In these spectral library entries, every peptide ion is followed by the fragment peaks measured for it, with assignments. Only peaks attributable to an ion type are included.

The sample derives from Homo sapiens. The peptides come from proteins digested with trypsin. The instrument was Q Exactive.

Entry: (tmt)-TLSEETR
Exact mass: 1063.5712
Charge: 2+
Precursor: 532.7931
|ProductMz|intensity|ion|
|:-:|:-:|:-:|
|112.087|20.6|R-NH3 immonium|
|158.092|54.8|y(1)-NH3+|
|175.119|100.0|y(1)+|
|230.170|69.3|whole tag|
|259.139|19.9|y(2)-NH3+|
|276.166|83.2|y(2)+|
|303.223|13.4|a(1)+|
|331.218|34.7|b(1)+|
|405.208|13.5|y(3)+|
|416.307|8.7|a(2)+|
|444.301|28.5|b(2)+|
|513.324|10.7|b(3)-H2O+|
|621.283|12.2|y(5)+|
|632.381|21.8|a(4)+|
|660.375|55.7|b(4)+|
|734.367|13.7|y(6)+|
|761.424|17.7|a(5)+|
|789.417|30.1|b(5)+|
How sure: fairly confident

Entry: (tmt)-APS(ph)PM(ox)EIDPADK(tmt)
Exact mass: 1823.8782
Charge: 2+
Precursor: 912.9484
|ProductMz|intensity|ion|
|:-:|:-:|:-:|
|141.102|2.9|int(PA-CO)|
|169.097|2.7|int(PA)|
|230.170|96.7|whole tag|
|273.212|30.5|a(1)+|
|301.207|43.9|b(1)+|
|376.275|55.2|y(1)+|
|398.260|3.0|b(2)+|
|467.281|31.7|b(3)-H3PO4+|
|491.302|8.6|y(2)+|
|562.341|4.0|y(3)+|
|641.382|3.3|y(4)-H2O+|
|659.391|100.0|y(4)+|
|774.417|14.1|y(5)+|
|887.501|5.3|y(6)+|
|998.536|3.0|y(7)-H2O+|
|1016.550|2.6|y(7)+|
How sure: confident

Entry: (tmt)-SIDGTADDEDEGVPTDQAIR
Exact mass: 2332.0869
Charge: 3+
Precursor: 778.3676
|ProductMz|intensity|ion|
|:-:|:-:|:-:|
|141.065|3.9|int(GT-H2O)|
|158.092|6.8|y(1)-NH3+|
|159.076|6.7|int(GT)|
|171.112|7.3|int(PT-CO)|
|175.119|26.6|y(1)+|
|187.071|9.6|int(AD)|
|199.071|6.7|int(TD-H2O)|
|199.107|4.8|int(PT)|
|217.081|11.0|int(TD)|
|227.066|7.8|int(DE-H2O)|
|230.170|18.2|whole tag|
|231.060|7.8|int(DD)|
|244.092|5.9|int(DQ)|
|245.076|29.4|int(DE)|
|271.176|5.1|y(2)-NH3+|
|274.103|12.8|int(DGT)|
|288.202|4.2|y(2)+|
|289.207|4.4|a(1)+|
|296.123|3.5|int(PTD-H2O)|
|302.097|10.8|int(ADD)|
|314.133|7.7|int(PTD)|
|315.128|5.5|int(DQA)|
|317.201|16.5|b(1)+|
|342.092|6.3|int(DDE-H2O)|
|359.239|4.7|y(3)+|
|360.102|8.6|int(DDE)|
|402.290|6.4|a(2)+|
|430.285|11.5|b(2)+|
|442.192|7.6|int(PTDQ)|
|469.286|4.0|y(4)-H2O+|
|470.270|4.1|y(4)-NH3+|
|487.298|35.9|y(4)+|
|513.229|10.0|int(PTDQA)|
|545.312|43.9|b(3)+|
|602.330|24.7|b(4)+|
|675.385|13.0|a(5)+|
|685.370|15.3|b(5)-H2O+|
|703.377|42.5|b(5)+|
|746.424|4.6|a(6)+|
|756.404|8.2|b(6)-H2O+|
|774.417|18.0|b(6)+|
|782.412|4.0|y(7)-H2O+|
|783.400|5.9|y(7)-NH3+|
|800.424|100.0|y(7)+|
|889.444|21.8|b(7)+|
|956.513|11.3|y(9)+|
|1004.471|21.7|b(8)+|
|1133.514|5.7|b(9)+|
|1248.541|8.2|b(10)+|
|1434.599|3.7|b(12)+|
How sure: confident

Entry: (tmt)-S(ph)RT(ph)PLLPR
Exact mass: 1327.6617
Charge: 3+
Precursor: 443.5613
|ProductMz|intensity|ion|
|:-:|:-:|:-:|
|112.087|21.8|R-NH3 immonium|
|158.092|24.6|y(1)-NH3+|
|175.119|68.1|y(1)+|
|228.149|53.3|b(2)-H3PO4++|
|230.170|32.7|whole tag|
|255.144|75.2|y(2)-NH3+|
|272.171|63.1|y(2)+|
|318.656|12.9|b(3)-H3PO4++|
|324.227|6.8|int(PLL)|
|368.228|12.2|y(3)-NH3+|
|385.255|33.8|y(3)+|
|498.339|37.9|y(4)+|
|595.391|100.0|y(5)+|
How sure: confident

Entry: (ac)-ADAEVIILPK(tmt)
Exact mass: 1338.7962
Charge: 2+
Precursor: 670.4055
|ProductMz|intensity|ion|
|:-:|:-:|:-:|
|114.054|8.7|b(1)+|
|159.076|5.0|int(DA-CO)|
|185.164|3.7|int(VI-CO)|
|187.070|11.2|int(DA)|
|199.180|4.3|int(II-CO)|
|201.086|14.1|a(2)+|
|213.159|4.8|int(VI)|
|227.175|2.8|int(II)|
|229.081|28.3|b(2)+|
|230.170|31.3|whole tag|
|272.123|19.6|a(3)+|
|298.102|3.5|int(DAE-H2O)|
|300.118|58.1|b(3)+|
|316.113|14.5|int(DAE)|
|376.274|33.9|y(1)+|
|429.160|56.9|b(4)+|
|473.327|100.0|y(2)+|
|528.229|18.3|b(5)+|
|586.411|13.8|y(3)+|
|699.495|5.4|y(4)+|
How sure: confident